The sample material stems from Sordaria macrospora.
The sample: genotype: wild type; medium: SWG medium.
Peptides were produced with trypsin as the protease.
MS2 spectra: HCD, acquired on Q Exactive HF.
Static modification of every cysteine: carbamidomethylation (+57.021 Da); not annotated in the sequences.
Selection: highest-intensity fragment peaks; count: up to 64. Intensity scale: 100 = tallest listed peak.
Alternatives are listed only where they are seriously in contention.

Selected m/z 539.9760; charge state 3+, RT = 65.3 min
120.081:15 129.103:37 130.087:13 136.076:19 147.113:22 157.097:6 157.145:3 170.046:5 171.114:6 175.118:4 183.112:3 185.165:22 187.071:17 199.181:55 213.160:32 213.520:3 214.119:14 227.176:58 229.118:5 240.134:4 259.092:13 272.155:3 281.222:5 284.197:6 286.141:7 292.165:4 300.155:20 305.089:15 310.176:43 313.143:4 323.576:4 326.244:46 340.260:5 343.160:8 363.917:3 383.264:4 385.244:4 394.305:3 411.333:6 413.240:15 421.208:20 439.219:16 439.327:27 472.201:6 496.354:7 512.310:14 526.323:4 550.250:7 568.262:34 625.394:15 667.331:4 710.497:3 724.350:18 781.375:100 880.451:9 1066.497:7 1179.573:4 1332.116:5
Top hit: ILVLLGEVGGVEEYK (secure)
Modified residues: none
Mass error: +2.3 ppm
Share of listed intensity explained: 83%
Bond coverage: 12 of 14
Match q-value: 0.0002
Protein match: ATP citrate synthase (acl1, A0A8S8ZNB4)
Protein positions: 272-286
Order taken from the database: G6-E7
Annotated peaks:
120.081 15 ?
129.103 37 y1-H2O
130.087 13 y1-NH3
136.076 19 imm. Y
147.113 22 y1
157.097 6 VG internal
157.145 3 ?
170.046 5 ?
171.114 6 LG internal
175.118 4 ?
183.112 3 ?
185.165 22 LV-CO internal
187.071 17 GE internal
199.181 55 a2
213.160 32 LV internal
213.520 3 ?
214.119 14 VGG internal
227.176 58 b2
229.118 5 EV internal
240.134 4 ?
259.092 13 EE internal
272.155 3 ?
281.222 5 ?
284.197 6 LLG internal
286.141 7 GEV internal
292.165 4 y2-H2O
300.155 20 LGE internal
305.089 15 ?
310.176 43 y2
313.143 4 ?
323.576 4 ?
326.244 46 b3
340.260 5 ?
343.160 8 GEVG internal
363.917 3 ?
383.264 4 VLLG internal
385.244 4 ?
394.305 3 ?
411.333 6 a4
413.240 15 LLGE internal
421.208 20 y3-H2O
439.219 16 y3
439.327 27 b4
472.201 6 ?
496.354 7 ?
512.310 14 ?
526.323 4 ?
550.250 7 y4-H2O
568.262 34 y4
625.394 15 ?
667.331 4 y5
710.497 3 ?
724.350 18 y6
781.375 100 y7
880.451 9 y8
1066.497 7 y10
1179.573 4 ?
1332.116 5 ?